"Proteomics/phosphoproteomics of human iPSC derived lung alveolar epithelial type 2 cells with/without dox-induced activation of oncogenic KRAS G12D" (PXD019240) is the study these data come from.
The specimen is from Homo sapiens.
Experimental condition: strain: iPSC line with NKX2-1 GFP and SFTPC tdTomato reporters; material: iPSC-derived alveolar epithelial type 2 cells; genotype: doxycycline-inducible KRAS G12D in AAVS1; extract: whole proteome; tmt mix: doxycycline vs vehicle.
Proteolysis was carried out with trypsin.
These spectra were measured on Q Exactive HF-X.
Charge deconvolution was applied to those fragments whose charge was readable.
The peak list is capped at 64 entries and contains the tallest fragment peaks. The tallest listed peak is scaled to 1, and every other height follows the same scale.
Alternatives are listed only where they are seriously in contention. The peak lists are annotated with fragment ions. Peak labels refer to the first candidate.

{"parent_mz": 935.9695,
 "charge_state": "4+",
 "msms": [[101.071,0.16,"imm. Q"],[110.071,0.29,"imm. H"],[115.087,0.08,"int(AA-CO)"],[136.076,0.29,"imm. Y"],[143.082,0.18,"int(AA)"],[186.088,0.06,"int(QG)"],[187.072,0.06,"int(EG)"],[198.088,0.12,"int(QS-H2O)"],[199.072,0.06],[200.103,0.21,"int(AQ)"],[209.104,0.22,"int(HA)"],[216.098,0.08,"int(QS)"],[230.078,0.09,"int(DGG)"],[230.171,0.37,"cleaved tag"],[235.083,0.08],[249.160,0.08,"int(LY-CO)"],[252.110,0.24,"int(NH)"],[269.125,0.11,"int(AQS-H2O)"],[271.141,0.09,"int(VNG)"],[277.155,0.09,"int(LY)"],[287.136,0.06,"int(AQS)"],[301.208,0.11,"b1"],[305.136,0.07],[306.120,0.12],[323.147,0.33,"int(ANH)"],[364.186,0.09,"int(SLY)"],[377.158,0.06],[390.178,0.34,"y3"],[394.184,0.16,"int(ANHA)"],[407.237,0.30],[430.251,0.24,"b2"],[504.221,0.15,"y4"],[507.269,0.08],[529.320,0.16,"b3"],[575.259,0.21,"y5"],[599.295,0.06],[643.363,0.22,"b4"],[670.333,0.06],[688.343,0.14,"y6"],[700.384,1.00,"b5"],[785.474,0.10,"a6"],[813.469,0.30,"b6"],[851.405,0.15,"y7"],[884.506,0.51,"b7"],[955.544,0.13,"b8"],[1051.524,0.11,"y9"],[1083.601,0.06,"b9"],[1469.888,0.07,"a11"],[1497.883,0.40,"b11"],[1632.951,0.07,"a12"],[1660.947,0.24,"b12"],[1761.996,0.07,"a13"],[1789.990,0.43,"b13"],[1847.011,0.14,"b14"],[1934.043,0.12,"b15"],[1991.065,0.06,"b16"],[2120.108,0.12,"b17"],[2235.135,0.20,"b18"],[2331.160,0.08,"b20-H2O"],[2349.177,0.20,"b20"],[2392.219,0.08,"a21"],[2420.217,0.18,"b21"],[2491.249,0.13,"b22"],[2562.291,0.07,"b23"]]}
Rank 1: (+229.16)-AEVNGLAAQGK(+229.16)YEGSGEDGGAAAQSLYIANHAY - 0.99
Mods: a TMT 6/10/11-plex tag on the N-terminus and a TMT 6/10/11-plex tag on K11 | Theoretical neutral mass: 3739.8484 Da | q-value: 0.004